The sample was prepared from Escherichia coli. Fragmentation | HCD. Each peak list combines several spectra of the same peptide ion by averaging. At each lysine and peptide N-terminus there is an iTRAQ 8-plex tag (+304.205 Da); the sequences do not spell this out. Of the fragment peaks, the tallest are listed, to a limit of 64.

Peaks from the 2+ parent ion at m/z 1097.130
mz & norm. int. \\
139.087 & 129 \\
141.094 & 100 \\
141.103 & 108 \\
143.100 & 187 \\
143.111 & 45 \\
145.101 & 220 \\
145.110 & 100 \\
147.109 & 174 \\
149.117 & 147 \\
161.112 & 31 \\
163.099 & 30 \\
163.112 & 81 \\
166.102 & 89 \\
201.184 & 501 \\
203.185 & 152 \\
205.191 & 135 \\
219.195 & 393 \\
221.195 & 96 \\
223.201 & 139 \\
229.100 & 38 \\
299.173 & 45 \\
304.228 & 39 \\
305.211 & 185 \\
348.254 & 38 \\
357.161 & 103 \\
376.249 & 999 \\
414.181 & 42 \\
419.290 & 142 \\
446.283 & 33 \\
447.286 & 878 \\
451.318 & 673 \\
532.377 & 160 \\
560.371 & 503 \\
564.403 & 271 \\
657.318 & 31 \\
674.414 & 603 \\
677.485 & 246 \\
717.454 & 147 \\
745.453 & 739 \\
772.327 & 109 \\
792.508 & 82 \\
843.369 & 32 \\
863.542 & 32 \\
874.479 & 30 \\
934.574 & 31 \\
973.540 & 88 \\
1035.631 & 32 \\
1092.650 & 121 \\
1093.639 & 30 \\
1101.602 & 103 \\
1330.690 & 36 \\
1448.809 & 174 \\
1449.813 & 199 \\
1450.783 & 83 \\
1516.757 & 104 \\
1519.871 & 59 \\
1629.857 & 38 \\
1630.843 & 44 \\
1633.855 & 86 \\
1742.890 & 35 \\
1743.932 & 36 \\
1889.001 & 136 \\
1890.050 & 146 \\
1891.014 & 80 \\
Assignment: AAINAPMQGTAADIIK
Confidence: very high
PTMs: only the fixed ones
Chemical formula: C82[13C]14H165N25[15N]2O28S
Monoisotopic mass: 2192.2448 Da
Species: Escherichia coli
Fragment assignments: 451.318 y1, 564.403 y2, 677.485 y3, 792.508 y4, 863.542 y5, 934.574 y6, 1035.631 y7, 1092.650 y8, 1448.809 y11, 1519.871 y12, 1633.855 y13, 376.249 b1, 447.286 b2, 560.371 b3, 674.414 b4, 745.453 b5, 973.540 b7, 1101.602 b8, 1330.690 b11, 1516.757 b13, 1629.857 b14, 348.254 a1, 419.290 a2, 532.377 a3, 717.454 a5, 229.100 int. PM, 299.173 int. AIN, 357.161 int. PMQ, 414.181 int. NAPM, 305.211 whole tag, 1093.639 y8 isotope, 1449.813 y11 isotope, 1630.843 b14 isotope